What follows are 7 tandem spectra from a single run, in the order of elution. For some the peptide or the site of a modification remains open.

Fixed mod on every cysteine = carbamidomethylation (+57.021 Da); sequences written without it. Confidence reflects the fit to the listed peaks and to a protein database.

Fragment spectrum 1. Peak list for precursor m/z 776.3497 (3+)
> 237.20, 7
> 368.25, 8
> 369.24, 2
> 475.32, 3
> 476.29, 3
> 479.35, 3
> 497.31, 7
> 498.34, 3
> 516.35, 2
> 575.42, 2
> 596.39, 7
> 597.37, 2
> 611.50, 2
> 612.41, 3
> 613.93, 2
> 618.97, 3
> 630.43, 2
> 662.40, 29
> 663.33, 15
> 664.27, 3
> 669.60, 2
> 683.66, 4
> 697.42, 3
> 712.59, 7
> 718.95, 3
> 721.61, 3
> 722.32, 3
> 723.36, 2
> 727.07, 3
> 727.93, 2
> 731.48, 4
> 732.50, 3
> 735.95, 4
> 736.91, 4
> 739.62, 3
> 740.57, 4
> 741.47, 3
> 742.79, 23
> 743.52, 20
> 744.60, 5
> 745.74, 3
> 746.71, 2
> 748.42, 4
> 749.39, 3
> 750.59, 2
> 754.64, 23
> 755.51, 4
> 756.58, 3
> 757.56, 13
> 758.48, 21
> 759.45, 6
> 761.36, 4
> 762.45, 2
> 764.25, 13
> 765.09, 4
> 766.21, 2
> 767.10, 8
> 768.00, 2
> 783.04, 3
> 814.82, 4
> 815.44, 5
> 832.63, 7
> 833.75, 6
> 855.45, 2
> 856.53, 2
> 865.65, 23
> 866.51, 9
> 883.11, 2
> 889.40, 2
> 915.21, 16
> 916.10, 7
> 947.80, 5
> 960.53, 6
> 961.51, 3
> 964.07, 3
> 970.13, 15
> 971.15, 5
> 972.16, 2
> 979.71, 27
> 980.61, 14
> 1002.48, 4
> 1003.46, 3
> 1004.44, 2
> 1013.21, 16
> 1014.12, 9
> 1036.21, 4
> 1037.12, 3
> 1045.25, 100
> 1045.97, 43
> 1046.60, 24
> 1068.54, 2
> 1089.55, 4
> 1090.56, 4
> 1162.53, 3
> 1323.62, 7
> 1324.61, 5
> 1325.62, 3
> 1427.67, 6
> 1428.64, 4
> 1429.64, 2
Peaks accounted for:
761.36  y6+
889.40  y7+
960.53  y8+
1089.55  y9+
613.93  y10++
1323.62  y11+
735.95  y12++
865.65  y15++
915.21  y16++
979.71  y17++
1045.25  y18++
742.79  y19+++
237.20  b2+
368.25  b3+
497.31  b4+
596.39  b5+
697.42  b6+
855.45  b8+
1002.48  b9+
618.97  b11++
718.95  b13++
783.04  b14++
832.63  b15++
743.52  y6-H2O+
662.40  y5+ or y11++
369.24  b3+ M+1
597.37  b5+ M+1
744.60  y6-H2O+ M+1
762.45  y6+ M+1
961.51  y8+ M+1
1003.46  b9+ M+1
1324.61  y11+ M+1
Leading candidate: VHMEVTSAM[Oxidation]PHEAQVPECEK picked at isotope +2, 99%

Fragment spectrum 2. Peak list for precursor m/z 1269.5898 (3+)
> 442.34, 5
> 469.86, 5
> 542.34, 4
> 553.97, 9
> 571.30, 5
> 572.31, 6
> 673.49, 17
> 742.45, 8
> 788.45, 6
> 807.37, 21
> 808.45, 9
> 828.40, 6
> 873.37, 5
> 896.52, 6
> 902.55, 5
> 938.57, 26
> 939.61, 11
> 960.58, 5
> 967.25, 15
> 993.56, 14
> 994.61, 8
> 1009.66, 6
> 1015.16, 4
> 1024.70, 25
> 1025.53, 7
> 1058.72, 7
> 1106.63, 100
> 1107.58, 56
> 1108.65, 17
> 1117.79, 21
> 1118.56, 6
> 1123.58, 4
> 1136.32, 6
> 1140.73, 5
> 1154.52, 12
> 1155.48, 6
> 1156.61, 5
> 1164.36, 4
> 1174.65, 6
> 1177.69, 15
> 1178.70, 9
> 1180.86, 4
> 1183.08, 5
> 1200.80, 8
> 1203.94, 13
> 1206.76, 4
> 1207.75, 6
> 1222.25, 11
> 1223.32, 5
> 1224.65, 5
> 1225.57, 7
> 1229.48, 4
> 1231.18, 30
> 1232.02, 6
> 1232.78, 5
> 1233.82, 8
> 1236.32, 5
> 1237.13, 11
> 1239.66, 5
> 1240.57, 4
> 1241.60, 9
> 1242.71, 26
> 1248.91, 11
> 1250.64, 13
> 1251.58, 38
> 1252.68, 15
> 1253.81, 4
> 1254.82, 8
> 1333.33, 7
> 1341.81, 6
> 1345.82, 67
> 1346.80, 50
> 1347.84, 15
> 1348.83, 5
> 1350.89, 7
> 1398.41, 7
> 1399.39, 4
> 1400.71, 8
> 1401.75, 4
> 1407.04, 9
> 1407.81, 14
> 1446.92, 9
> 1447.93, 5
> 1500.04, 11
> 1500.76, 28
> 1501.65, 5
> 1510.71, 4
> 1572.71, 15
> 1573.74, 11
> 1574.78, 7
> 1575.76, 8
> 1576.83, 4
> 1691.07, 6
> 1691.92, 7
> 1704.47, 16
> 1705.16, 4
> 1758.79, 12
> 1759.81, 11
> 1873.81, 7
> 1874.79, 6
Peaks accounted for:
542.34  y5+
742.45  y7+
938.57  y9+
469.86  y9++
1009.66  y10+
1106.63  y11+
553.97  y11++
1177.69  y12+
1248.91  y13+
1345.82  y14+
673.49  y14++
1446.92  y15+
1575.76  y16+
788.45  y16++
902.55  y18++
967.25  y19++
1024.70  y20++
1117.79  y22++
1203.94  y24++
1407.04  y27++
1500.04  y29++
1704.47  y33++
807.37  b8+
993.56  b10+
1400.71  b13+
1572.71  b15+
1758.79  b17+
1873.81  b18+
1058.72  b20++
1231.18  b23++
1222.25  b23-H2O++
808.45  b8+ M+1
939.61  y9+ M+1
994.61  b10+ M+1
1107.58  y11+ M+1
1178.70  y12+ M+1
1346.80  y14+ M+1
1401.75  b13+ M+1
1447.93  y15+ M+1
1573.74  b15+ M+1
1576.83  y16+ M+1
1759.81  b17+ M+1
1874.79  b18+ M+1
Leading candidate: NAGRPPVDADYDEGDADDELDETPAAPAPVAEAAKPR picked at isotope +1, 99%

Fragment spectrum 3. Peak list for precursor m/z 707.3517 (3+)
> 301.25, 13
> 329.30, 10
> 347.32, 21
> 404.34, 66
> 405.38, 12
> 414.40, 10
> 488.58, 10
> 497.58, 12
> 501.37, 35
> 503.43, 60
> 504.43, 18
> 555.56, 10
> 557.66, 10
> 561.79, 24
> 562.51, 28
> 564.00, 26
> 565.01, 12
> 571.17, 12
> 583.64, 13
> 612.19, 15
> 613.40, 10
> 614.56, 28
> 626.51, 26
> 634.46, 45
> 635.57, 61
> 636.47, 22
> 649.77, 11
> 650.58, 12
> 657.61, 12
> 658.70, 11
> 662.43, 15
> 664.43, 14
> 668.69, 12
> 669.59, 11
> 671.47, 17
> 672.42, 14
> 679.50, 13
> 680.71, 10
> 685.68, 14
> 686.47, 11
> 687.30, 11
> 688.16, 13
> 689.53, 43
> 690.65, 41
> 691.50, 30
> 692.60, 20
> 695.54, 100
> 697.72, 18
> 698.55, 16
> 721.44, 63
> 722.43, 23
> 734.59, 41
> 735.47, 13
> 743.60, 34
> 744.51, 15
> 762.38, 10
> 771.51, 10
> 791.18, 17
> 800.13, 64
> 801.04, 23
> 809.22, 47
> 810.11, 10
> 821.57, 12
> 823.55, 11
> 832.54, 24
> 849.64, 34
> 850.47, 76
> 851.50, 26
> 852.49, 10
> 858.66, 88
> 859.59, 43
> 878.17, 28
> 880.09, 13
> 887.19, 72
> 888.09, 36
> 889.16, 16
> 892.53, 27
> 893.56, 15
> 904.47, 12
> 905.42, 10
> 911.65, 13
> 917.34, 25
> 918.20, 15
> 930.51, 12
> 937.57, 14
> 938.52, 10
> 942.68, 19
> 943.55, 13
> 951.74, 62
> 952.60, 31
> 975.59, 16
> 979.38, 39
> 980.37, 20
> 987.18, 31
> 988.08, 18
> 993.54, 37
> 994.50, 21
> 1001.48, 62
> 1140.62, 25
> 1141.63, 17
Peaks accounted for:
347.32  y3+
404.34  y4+
503.43  y5+
634.46  y6+
721.44  y7+
850.47  y8+
979.38  y9+
564.00  y10++
614.56  y11++
821.57  b8+
892.53  b9+
993.54  b10+
497.58  b10++
1140.62  b11+
571.17  b11++
635.57  b12++
743.60  b14++
809.22  b15++
858.66  b16++
887.19  b17++
951.74  b18++
987.18  b19++
832.54  y15++ or y8-H2O+
405.38  y4+ M+1
504.43  y5+ M+1
722.43  y7+ M+1
851.50  y8+ M+1
893.56  b9+ M+1
980.37  y9+ M+1
994.50  b10+ M+1
1141.63  b11+ M+1
Leading candidate: GATLLVHEATFEESMVGEAK picked at isotope +1, 99%

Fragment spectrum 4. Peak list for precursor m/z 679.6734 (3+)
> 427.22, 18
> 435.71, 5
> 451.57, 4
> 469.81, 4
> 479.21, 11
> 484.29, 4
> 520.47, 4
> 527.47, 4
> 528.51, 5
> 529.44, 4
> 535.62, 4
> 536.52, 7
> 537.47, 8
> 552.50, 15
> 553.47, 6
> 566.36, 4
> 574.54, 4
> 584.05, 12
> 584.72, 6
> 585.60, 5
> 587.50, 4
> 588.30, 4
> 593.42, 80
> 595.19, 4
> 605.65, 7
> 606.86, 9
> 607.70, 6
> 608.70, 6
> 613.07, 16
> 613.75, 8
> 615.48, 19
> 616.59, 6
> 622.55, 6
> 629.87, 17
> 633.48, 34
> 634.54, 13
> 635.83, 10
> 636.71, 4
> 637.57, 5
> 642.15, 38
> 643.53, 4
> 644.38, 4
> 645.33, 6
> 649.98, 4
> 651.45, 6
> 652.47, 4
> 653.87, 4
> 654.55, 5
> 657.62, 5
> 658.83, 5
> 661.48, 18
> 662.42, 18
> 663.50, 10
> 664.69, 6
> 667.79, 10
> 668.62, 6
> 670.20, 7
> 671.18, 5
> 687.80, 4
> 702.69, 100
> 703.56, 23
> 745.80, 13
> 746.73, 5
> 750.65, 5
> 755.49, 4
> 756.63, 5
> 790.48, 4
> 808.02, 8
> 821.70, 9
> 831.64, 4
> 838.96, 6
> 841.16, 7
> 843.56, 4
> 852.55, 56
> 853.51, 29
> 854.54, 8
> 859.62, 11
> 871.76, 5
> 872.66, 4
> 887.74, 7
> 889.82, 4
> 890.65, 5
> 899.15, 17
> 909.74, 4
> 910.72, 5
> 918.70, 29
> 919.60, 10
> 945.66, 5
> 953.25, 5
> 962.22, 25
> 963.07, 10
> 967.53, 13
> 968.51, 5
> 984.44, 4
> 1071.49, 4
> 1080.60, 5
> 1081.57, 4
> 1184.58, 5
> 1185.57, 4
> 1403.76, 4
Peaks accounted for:
537.47  y4+
755.49  y6+
852.55  y7+
967.53  y8+
1080.60  y9+
1403.76  y12+
702.69  y12++
821.70  y14++
918.70  y16++
613.07  y16+++
962.22  y17++
633.48  b6+
1184.58  b11+
615.48  b6-H2O+
584.05  b11-H2O++
616.59  b6-H2O+ M+1
634.54  b6+ M+1
853.51  y7+ M+1
968.51  y8+ M+1
1081.57  y9+ M+1
1185.57  b11+ M+1
Leading candidate: ISGHTHPPELDPAFWGFK picked at isotope +1, 99%

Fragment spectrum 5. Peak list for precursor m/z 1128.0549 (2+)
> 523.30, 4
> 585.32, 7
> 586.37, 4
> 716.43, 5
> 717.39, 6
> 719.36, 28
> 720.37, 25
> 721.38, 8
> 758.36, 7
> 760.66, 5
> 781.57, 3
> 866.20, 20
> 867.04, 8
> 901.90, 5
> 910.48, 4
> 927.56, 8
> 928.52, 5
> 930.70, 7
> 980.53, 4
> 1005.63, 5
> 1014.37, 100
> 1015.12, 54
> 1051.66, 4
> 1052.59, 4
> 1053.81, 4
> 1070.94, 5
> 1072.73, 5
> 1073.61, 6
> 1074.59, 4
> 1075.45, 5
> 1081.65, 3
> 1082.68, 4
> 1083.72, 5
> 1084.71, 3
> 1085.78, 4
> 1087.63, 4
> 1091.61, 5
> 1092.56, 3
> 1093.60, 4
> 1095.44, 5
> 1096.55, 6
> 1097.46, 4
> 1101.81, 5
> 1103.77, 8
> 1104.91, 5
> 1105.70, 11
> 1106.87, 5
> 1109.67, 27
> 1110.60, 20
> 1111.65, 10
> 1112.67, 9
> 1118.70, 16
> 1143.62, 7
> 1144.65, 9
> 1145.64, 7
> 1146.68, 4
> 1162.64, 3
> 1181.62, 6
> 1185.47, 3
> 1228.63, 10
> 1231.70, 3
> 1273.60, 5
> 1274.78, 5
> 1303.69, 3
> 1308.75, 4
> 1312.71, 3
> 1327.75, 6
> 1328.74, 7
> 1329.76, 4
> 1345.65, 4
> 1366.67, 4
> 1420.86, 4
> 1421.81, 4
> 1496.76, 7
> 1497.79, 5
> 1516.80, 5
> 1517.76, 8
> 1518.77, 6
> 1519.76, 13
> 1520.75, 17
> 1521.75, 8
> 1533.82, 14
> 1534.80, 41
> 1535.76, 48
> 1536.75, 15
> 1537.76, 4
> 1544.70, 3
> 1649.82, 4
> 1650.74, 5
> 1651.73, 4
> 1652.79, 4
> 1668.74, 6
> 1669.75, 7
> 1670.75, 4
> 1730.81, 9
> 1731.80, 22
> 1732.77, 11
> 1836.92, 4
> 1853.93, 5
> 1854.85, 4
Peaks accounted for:
716.43  y7+
1051.66  y10+
1519.76  y16+
1731.80  y18+
866.20  y18++
1014.37  y22++
523.30  b6+
1836.92  b21+
585.32  y5-NH3+
717.39  b8-H2O+
1520.75  b17-H2O+
1118.70  p-H2O++
1732.77  y18+ M+1
Leading candidate: LLPAGAPN[Deamidated]PGGGAEGYDGGLAGWR picked at isotope +1, 60%

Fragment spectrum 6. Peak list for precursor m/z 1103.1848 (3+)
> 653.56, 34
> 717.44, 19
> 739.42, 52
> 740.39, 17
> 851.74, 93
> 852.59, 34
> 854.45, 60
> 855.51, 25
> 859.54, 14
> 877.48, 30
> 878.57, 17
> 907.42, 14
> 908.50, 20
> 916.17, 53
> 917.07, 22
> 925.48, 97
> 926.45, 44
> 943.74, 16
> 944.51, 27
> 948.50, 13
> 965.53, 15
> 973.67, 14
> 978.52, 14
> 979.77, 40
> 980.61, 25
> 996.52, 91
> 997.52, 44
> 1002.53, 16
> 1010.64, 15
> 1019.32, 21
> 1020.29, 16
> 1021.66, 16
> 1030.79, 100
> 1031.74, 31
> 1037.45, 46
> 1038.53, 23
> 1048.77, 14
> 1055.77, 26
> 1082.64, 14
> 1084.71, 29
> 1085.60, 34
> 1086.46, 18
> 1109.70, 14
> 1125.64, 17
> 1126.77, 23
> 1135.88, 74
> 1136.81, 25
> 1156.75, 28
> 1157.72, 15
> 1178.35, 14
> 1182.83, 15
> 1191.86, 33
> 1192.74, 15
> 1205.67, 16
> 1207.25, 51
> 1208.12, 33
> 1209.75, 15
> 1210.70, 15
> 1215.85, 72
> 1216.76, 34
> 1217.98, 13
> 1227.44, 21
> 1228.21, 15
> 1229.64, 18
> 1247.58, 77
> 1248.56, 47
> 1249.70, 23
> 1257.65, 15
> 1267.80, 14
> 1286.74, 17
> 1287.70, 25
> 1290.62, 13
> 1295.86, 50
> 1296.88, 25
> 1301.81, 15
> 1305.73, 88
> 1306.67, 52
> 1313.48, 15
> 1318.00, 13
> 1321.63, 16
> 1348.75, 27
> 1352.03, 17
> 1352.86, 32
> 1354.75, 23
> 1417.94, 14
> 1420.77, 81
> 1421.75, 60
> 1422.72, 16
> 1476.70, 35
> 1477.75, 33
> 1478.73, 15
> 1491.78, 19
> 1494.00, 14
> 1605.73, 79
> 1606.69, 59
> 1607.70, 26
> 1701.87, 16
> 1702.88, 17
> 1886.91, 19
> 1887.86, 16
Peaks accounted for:
739.42  y6+
854.45  y7+
925.48  y8+
996.52  y9+
1109.70  y10+
1305.73  y12+
653.56  y12++
1420.77  y13+
1491.78  y14+
1701.87  y16+
851.74  y16++
916.17  y17++
1030.79  y19++
1135.88  y21++
1215.85  y22++
1295.86  y23++
1417.94  y25++
717.44  b6+
877.48  b7+
1037.45  b8+
1247.58  b10+
1348.75  b11+
1476.70  b12+
1605.73  b13+
1886.91  b16+
1191.86  b21++
1227.44  b22++
1313.48  b24++
978.52  y9-H2O+
1287.70  y12-H2O+
1229.64  b10-H2O+
1182.83  b21-H2O++
908.50  b15++ or y8-NH3+
740.39  y6+ M+1
855.51  y7+ M+1
878.57  b7+ M+1
926.45  y8+ M+1
997.52  y9+ M+1
1038.53  b8+ M+1
1248.56  b10+ M+1
1306.67  y12+ M+1
1421.75  y13+ M+1
1477.75  b12+ M+1
1606.69  b13+ M+1
1887.86  b16+ M+1
Leading candidate: TLEEMLCCPITQEPLADPVLAADGNTYER picked at isotope +1, 95%

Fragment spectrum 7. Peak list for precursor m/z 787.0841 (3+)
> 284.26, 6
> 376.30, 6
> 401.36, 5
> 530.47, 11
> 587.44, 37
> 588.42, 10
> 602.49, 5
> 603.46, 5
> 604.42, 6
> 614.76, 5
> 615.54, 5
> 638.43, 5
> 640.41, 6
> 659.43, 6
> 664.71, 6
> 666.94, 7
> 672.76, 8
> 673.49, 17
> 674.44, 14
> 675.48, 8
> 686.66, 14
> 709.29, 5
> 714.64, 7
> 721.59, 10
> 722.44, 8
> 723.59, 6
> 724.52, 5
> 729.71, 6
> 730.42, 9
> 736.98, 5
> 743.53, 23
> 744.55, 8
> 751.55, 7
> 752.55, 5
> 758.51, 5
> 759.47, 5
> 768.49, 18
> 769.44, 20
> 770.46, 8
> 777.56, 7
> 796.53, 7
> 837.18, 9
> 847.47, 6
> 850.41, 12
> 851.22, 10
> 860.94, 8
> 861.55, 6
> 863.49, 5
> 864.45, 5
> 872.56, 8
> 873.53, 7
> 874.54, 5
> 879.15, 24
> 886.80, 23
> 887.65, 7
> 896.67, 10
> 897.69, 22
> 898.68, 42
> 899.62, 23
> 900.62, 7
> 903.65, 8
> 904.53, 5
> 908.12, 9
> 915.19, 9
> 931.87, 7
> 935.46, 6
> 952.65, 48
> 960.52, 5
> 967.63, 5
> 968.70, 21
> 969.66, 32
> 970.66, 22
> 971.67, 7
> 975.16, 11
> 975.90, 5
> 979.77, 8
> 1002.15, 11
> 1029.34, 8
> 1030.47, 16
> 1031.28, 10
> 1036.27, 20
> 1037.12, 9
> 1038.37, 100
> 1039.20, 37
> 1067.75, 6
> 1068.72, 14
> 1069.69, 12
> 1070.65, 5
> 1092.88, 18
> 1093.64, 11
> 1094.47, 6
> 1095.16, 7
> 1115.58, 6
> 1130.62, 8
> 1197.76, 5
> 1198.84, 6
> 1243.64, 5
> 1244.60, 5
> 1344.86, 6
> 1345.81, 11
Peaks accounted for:
401.36  y3+
530.47  y4+
587.44  y5+
686.66  y6+
743.53  y7+
872.56  y8+
1115.58  y10+
850.41  y15++
908.12  y16++
1038.37  y18++
284.26  b3+
659.43  b6+
903.65  b8+
1130.62  b10+
1243.64  b11+
837.18  b15++
886.80  b16++
915.19  b17++
979.77  b18++
1036.27  b19++
1092.88  b20++
588.42  y5+ M+1
744.55  y7+ M+1
904.53  b8+ M+1
Leading candidate: GILPYDPFQVLDQEGVGELIR picked at isotope +1, 99%

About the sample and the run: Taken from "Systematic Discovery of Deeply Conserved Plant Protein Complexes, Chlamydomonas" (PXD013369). The sample comes from Chlamydomonas reinhardtii. Conditions of this sample: run type: fraction series; material: whole cells; fraction: 50. Proteolysis: trypsin. The peptide ions were fragmented by CID. MS2 resolution: low (0.5 m/z tolerance).